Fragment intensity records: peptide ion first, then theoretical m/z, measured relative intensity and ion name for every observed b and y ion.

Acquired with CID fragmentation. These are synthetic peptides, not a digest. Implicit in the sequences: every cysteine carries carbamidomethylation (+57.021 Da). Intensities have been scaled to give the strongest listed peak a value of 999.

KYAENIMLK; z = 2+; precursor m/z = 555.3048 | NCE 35
- 252.664/1 "y_4^2+"
- 260.197/55 "y_2"
- 292.166/42 "b_2"
- 303.648/1 "b_5^2+"
- 360.190/5 "b_6^2+"
- 363.203/13 "b_3"
- 374.207/1 "y_6^2+"
- 391.237/55 "y_3"
- 409.726/2 "y_7^2+"
- 425.710/4 "b_7^2+"
- 482.252/5 "b_8^2+"
- 491.257/18 "y_8^2+"
- 492.245/32 "b_4"
- 504.321/22 "y_4"
- 606.288/7 "b_5"
- 618.364/92 "y_5"
- 719.372/64 "b_6"
- 747.407/98 "y_6"
- 818.444/584 "y_7"
- 850.413/131 "b_7"
- 963.497/195 "b_8"
- 981.507/999 "y_8"

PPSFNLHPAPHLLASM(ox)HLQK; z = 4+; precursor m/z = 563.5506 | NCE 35
- 195.113/4 "b_2"
- 224.788/15 "y_5^3+"
- 263.161/8 "y_4^2+"
- 275.171/43 "y_2"
- 277.478/30 "y_7^3+"
- 282.145/17 "b_3"
- 315.173/30 "y_8^3+"
- 336.679/21 "y_5^2+"
- 352.867/24 "y_9^3+"
- 380.195/51 "y_6^2+"
- 388.255/51 "y_3"
- 397.203/341 "b_7^2+"
- 398.553/74 "y_10^3+"
- 399.205/208 "b_11^3+"
- 415.713/99 "y_7^2+"
- 429.213/28 "b_4"
- 430.904/141 "y_11^3+"
- 436.900/330 "b_12^3+"
- 445.730/24 "b_8^2+"
- 454.583/67 "y_12^3+"
- 472.255/151 "y_8^2+"
- 474.594/252 "b_13^3+"
- 481.248/131 "b_9^2+"
- 486.934/254 "y_13^3+"
- 498.273/313 "b_14^3+"
- 525.314/136 "y_4"
- 527.284/187 "b_15^3+"
- 528.797/274 "y_9^2+"
- 529.775/138 "b_10^2+"
- 532.621/70 "y_14^3+"
- 543.256/180 "b_5"
- 570.315/29 "y_15^3+"
- 576.296/28 "b_16^3+"
- 597.327/46 "y_10^2+"
- 598.304/409 "b_11^2+"
- 608.330/19 "y_16^3+"
- 621.982/132 "b_17^3+"
- 645.853/194 "y_11^2+"
- 654.846/266 "b_12^2+"
- 656.340/209 "b_6"
- 657.352/124 "y_17^3+"
- 659.677/72 "b_18^3+"
- 672.350/68 "y_5"
- 681.372/85 "y_12^2+"
- 686.363/160 "y_18^3+"
- 702.363/224 "b_19^3+"
- 711.388/42 "b_13^2+"
- 718.714/652 "y_19^3+"
- 729.898/999 "y_13^2+"
- 759.382/150 "y_6"
- 790.423/20 "b_15^2+"
- 793.399/125 "b_7"
- 798.427/23 "y_14^2+"
- 830.419/260 "y_7"
- 863.940/41 "b_16^2+"
- 890.452/10 "b_8"
- 932.470/26 "b_17^2+"
- 943.503/97 "y_8"
- 961.489/76 "b_9"
- 985.525/9 "y_17^2+"
- 1056.587/12 "y_9"
- 1058.542/5 "b_10"
- 1308.685/5 "b_12"

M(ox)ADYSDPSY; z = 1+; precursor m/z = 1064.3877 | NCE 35
- 334.107/56 "b_3"
- 366.166/125 "y_3"
- 481.193/89 "y_4"
- 497.170/229 "b_4"
- 568.225/34 "y_5"
- 584.202/75 "b_5"
- 699.229/999 "b_6"
- 731.288/75 "y_6"
- 796.282/26 "b_7"
- 846.315/76 "y_7"
- 883.314/230 "b_8"
- 917.352/5 "y_8"

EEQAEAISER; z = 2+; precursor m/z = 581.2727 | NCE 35
- 175.119/23 "y_1"
- 259.092/27 "b_2"
- 288.161/1 "y_5^2+"
- 304.162/64 "y_2"
- 387.151/25 "b_3"
- 388.201/6 "y_7^2+"
- 391.194/999 "y_3"
- 452.230/84 "y_8^2+"
- 458.188/30 "b_4"
- 504.278/329 "y_4"
- 516.751/7 "y_9^2+"
- 575.315/460 "y_5"
- 587.231/4 "b_5"
- 658.268/52 "b_6"
- 704.357/256 "y_6"
- 771.352/124 "b_7"
- 775.394/189 "y_7"
- 858.384/21 "b_8"
- 903.453/78 "y_8"
- 987.427/9 "b_9"
- 1032.496/1 "y_9"

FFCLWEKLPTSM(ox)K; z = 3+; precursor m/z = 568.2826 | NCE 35
- 290.144/146 "y_5^2+"
- 294.148/8 "y_2"
- 295.144/82 "b_2"
- 346.686/15 "y_6^2+"
- 381.180/19 "y_3"
- 410.733/21 "y_7^2+"
- 455.175/62 "b_3"
- 475.255/33 "y_8^2+"
- 482.228/47 "y_4"
- 506.241/53 "b_7^2+"
- 562.784/50 "b_8^2+"
- 579.281/498 "y_5"
- 611.310/18 "b_9^2+"
- 624.836/86 "y_10^2+"
- 661.834/7 "b_10^2+"
- 692.365/34 "y_6"
- 704.852/999 "y_11^2+"
- 705.350/999 "b_11^2+"
- 754.338/21 "b_5"
- 778.386/205 "y_12^2+"
- 778.867/205 "b_12^2+"
- 820.460/11 "y_7"
- 883.381/52 "b_6"
- 949.502/4 "y_8"
- 1011.476/82 "b_7"
- 1124.560/64 "b_8"
- 1135.582/1 "y_9"

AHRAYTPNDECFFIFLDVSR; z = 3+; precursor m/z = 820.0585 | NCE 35
- 262.151/30 "y_2"
- 295.169/16 "y_5^2+"
- 300.156/11 "b_5^2+"
- 361.219/87 "y_3"
- 365.204/14 "b_3"
- 368.703/16 "y_6^2+"
- 399.206/10 "b_7^2+"
- 425.245/9 "y_7^2+"
- 436.242/19 "b_4"
- 456.228/52 "b_8^2+"
- 476.246/247 "y_4"
- 513.741/129 "b_9^2+"
- 572.313/42 "y_9^2+"
- 578.263/197 "b_10^2+"
- 589.330/269 "y_5"
- 599.305/133 "b_5"
- 652.329/58 "y_10^2+"
- 658.278/338 "b_11^2+"
- 700.353/157 "b_6"
- 731.812/260 "b_12^2+"
- 736.399/843 "y_6"
- 774.364/93 "y_12^2+"
- 797.405/135 "b_7"
- 805.346/817 "b_13^2+"
- 831.385/12 "y_13^2+"
- 849.483/473 "y_7"
- 861.888/999 "b_14^2+"
- 879.911/269 "y_14^2+"
- 911.448/55 "b_8"
- 930.435/163 "y_15^2+"
- 935.422/394 "b_15^2+"
- 991.965/236 "b_16^2+"
- 996.551/337 "y_8"
- 1011.967/39 "y_16^2+"
- 1026.475/69 "b_9"
- 1047.485/51 "y_17^2+"
- 1099.012/62 "b_18^2+"
- 1125.536/125 "y_18^2+"
- 1142.528/96 "b_19^2+"
- 1143.620/236 "y_9"
- 1155.518/70 "b_10"
- 1303.650/93 "y_10"
- 1315.548/13 "b_11"
- 1432.693/74 "y_11"
- 1462.617/22 "b_12"
- 1547.720/6 "y_12"
- 1722.769/3 "b_14"